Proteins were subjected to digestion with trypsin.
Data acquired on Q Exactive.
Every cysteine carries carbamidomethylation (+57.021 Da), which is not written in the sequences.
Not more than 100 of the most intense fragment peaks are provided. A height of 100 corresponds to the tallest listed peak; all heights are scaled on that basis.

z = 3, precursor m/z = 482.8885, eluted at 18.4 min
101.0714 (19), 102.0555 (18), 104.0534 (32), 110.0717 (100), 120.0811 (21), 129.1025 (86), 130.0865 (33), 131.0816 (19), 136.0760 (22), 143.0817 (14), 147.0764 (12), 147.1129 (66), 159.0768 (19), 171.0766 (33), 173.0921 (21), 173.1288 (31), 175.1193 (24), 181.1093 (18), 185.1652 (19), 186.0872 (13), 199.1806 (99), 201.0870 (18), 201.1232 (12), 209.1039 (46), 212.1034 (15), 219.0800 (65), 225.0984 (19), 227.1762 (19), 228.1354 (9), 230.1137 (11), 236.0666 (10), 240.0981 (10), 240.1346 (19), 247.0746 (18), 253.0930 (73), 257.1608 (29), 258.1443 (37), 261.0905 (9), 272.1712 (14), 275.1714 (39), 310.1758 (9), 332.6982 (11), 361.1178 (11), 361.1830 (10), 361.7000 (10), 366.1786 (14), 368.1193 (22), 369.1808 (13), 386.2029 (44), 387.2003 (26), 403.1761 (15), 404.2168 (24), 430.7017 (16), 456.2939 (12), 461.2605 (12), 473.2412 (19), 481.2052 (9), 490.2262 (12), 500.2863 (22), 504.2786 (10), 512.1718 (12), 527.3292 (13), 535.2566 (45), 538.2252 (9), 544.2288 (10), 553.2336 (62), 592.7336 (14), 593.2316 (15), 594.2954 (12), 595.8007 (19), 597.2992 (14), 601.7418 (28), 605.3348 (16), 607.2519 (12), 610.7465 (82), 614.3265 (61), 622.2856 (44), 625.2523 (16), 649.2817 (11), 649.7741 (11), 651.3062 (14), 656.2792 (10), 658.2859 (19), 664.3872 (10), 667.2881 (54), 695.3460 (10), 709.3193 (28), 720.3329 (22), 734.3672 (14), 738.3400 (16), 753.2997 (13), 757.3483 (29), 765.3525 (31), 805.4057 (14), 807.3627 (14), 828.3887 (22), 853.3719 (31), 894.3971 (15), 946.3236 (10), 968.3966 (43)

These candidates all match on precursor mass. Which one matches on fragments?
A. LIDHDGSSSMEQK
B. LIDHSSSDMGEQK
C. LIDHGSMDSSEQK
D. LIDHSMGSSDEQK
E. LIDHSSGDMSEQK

Answer: A
How many b and y ions match? 16 for A, 9 for B, 9 for C, 9 for D and 10 for E.

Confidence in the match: 99%
Ion assignments: 147.1129 y1, 275.1714 y2, 404.2168 y3, 535.2566 y4, 622.2856 y5, 709.3193 y6, 853.3719 y8, 968.3966 y9, 553.2336 y10++, 610.7465 y11++, 667.2881 y12++, 227.1762 b2, 240.1346 b4++, 594.2954 b5, 651.3062 b6, 738.3400 b7, 129.1025 y1-H2O, 130.0865 y1-NH3, 257.1608 y2-H2O, 258.1443 y2-NH3, 386.2029 y3-H2O, 544.2288 y10-H2O++, 601.7418 y11-H2O++, 658.2859 y12-H2O++, 720.3329 b7-H2O, 807.3627 b8-H2O, 894.3971 b9-H2O, 199.1806 a2, 219.0800 int SM, 225.0984 int DH-CO, 253.0930 int DH, 261.0905 int ME, 366.1786 int IDH, 368.1193 int DHD, 481.2052 int IDHD, 101.0714 immonium Q, 102.0555 immonium E, 104.0534 immonium M, 110.0717 immonium H